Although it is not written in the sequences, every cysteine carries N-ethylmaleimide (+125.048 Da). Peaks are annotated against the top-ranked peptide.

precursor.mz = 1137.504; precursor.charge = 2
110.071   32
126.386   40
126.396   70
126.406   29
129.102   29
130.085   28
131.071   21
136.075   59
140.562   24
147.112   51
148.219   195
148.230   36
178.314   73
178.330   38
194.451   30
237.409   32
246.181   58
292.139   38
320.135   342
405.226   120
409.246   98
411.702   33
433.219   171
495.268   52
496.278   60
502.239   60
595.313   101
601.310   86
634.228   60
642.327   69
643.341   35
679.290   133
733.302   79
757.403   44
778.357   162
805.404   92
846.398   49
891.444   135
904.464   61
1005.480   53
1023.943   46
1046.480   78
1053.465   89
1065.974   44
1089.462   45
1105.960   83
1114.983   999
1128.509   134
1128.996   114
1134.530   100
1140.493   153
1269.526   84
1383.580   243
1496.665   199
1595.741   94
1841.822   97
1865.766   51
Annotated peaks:
320.135 → b3-H2O
1383.580 → y11
1496.665 → y12
433.219 → b4-H2O
778.357 → b6
1140.493 → y9
891.444 → b7
1128.509 → p-H2O(2+)
679.290 → b5
1128.996 → p-NH3(2+)
595.313 → y5
1134.530 → b9
409.246 → y3
1595.741 → y13
1053.465 → y8
1269.526 → y10
136.075 → immonium Y
246.181 → y2
1005.480 → b8
1865.766 → b15
147.112 → y1
110.071 → immonium H
129.102 → y1-H2O
130.085 → y1-NH3
Best hit: Q(deam)AHLCVLNESCTEGEYVK [very high]
PTMs: deamidation on Q1
Formula: C97H148N24O35S2
Theoretical neutral mass: 2272.9980 Da
Backbone bonds with an ion: 10 of 17
Observed mass: 2272.993 Da
Stretches of unproven order: Q1-C5, C11-E13, G14-E15

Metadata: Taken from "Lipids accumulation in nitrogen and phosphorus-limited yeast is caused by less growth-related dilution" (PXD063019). Species listed for the study: Yarrowia lipolytica and Rhodotorula toruloides. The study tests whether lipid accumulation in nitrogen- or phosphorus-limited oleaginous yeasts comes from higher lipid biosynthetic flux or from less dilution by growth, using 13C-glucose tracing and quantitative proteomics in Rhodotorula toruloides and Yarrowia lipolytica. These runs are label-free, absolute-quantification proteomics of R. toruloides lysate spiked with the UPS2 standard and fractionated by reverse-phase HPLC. Sample details: strain: IFO0880; material: cells; method: label-free data-dependent acquisition, Orbitrap Fusion Lumos. Digestion protease: trypsin. Peptides were fragmented with HCD.